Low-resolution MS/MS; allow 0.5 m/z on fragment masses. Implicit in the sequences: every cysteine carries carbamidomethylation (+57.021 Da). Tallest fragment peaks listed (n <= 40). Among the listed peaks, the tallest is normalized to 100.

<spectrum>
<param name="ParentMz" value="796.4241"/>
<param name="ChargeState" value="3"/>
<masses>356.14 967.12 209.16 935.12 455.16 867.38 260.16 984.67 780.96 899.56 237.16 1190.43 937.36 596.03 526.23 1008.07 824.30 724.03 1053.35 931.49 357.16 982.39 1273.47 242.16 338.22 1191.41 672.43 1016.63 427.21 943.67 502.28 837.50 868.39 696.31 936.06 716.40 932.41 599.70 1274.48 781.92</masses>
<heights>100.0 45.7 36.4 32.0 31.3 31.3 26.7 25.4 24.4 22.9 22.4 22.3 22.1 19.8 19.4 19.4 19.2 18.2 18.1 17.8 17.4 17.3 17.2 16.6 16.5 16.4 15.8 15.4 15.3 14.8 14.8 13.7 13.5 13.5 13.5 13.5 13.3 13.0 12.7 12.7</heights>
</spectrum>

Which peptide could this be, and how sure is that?
FAHVAGLQLIM[Oxidation]HADHLDEIIK
Match probability: 99%

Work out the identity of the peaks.
356.14 b3, 967.12 y17 2+, 455.16 b4, 867.38 y7, 260.16 y2, 1190.43 y10, 937.36 b9, 596.03 y10 2+, 526.23 b5, 1008.07 b18 2+, 824.30 b8, 1053.35 y9, 931.49 y16 2+, 357.16 b3 isotope, 982.39 y8, 242.16 y2-H2O, 1191.41 y10 isotope, 1016.63 y18 2+, 427.21 a4, 943.67 b17 2+, 502.28 y4, 837.50 y14-H2O 2+, 868.39 y7 isotope, 696.31 b7, 599.70 b11 2+

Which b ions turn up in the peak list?
b3, b4, b5, b7, b8, b9, b11, b17 and b18.

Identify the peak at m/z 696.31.
Ion: b7. m/z: 696.31. Corresponds to the first 7 residues (FAHVAGL), charge 1+.

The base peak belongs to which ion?
Peak m/z 356.14 -> b3: the first 3 residues (FAH), charge 1+.